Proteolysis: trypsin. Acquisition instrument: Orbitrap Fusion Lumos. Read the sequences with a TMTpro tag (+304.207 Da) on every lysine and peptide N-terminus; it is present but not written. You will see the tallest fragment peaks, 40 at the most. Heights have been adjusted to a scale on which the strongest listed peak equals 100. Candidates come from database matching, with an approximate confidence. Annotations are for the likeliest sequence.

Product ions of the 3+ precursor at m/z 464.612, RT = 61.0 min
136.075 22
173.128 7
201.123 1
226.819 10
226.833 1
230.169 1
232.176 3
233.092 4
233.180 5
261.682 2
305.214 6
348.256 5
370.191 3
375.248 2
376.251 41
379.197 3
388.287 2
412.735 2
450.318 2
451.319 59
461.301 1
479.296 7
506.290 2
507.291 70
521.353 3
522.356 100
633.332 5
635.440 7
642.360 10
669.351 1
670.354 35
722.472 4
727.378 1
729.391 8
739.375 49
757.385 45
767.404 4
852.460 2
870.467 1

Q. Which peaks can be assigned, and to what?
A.
m/z 451.319: y1
m/z 522.356: y2
m/z 261.682: y2++
m/z 635.440: y3
m/z 722.472: y4
m/z 376.251: b1
m/z 507.291: b2
m/z 670.354: b3
m/z 757.385: b4
m/z 870.467: b5
m/z 739.375: b4-H2O
m/z 852.460: b5-H2O
m/z 348.256: a1
m/z 479.296: a2
m/z 642.360: a3
m/z 729.391: a4
m/z 173.128: internal SI-CO
m/z 201.123: internal SI
m/z 136.075: immonium Y
m/z 305.214: tag ion

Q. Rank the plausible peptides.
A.
  AMYSIAK, probability 0.99